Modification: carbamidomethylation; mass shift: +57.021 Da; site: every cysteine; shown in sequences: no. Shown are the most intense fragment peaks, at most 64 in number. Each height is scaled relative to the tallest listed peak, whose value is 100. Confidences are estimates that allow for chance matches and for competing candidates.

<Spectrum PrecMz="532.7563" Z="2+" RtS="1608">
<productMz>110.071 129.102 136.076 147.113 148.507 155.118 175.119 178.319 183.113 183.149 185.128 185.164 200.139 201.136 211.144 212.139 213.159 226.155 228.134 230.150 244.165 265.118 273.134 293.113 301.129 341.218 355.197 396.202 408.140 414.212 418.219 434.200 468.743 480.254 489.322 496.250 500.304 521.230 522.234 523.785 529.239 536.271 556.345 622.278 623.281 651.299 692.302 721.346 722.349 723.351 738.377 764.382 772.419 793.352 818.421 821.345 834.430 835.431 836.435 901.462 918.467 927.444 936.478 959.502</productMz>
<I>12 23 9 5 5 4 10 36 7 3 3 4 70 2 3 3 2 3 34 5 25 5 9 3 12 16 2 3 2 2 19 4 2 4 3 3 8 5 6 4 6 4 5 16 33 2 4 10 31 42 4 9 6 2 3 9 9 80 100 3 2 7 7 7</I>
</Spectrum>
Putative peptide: HYLDYEPK, probability 0.99
Molecular formula: C50H69N11O15; Theoretical neutral mass: 1063.4975 Da; Bonds covered: 7 of 7; Neutral mass: 1063.498 Da; Order not shown by the fragments: none
Annotated peaks: 110.071 immonium H | 129.102 y1-H2O | 136.076 immonium Y | 147.113 y1 | 226.155 y2-H2O | 244.165 y2 | 273.134 a2 | 301.129 b2 | 355.197 y3-H2O | 396.202 b3-H2O | 414.212 b3 | 529.239 b4 | 536.271 y4 | 651.299 y5 | 692.302 b5 | 764.382 y6 | 793.352 a6 | 821.345 b6 | 927.444 y7

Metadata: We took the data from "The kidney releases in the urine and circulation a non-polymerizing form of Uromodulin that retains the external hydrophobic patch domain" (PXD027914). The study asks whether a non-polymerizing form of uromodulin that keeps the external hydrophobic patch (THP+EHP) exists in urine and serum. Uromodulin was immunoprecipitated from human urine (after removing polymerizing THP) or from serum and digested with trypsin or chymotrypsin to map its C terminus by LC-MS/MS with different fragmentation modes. Enzymatic digestion was performed using trypsin. Ions fragmented via HCD.